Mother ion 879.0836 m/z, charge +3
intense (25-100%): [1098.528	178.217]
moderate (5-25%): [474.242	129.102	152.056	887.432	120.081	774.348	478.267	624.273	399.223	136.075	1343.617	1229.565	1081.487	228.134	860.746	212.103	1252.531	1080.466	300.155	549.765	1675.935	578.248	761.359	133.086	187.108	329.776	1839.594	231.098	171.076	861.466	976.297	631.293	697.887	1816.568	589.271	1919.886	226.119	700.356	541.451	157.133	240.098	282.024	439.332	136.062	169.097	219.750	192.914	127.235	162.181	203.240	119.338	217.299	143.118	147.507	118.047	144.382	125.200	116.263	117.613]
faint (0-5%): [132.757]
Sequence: EAQQNAFYQVLNMPNLNADQRNG
Posterior probability: 0.90
Elemental formula: C111H171N35O38S
Calculated mass: 2634.2245 Da
Precursor error: +1.7 ppm
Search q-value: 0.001
Organism: Staphylococcus aureus
Order taken from the database: E1-Q9, V10-L11, P14-N15, N17-A18, Q20-G23
Marked peaks: imm. F (120.081), imm. Y (136.075), y4 (474.242), y10^2+ (549.765), y5 (589.271), b6-H2O (624.273), y7 (774.348), y8 (887.432), b9 (1080.466), y10-NH3 (1081.487), y10 (1098.528), y11 (1229.565), y12 (1343.617)

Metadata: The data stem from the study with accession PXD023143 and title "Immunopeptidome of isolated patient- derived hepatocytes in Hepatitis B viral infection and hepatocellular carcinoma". In terms of species, the sample is from Homo sapiens. Experimental condition: extract: HLA-I bound peptides (immunoprecipitation). The spectra come from peptides that were not subjected to protease digestion. The instrument in this experiment was Orbitrap Fusion Lumos; ions were fragmented by HCD.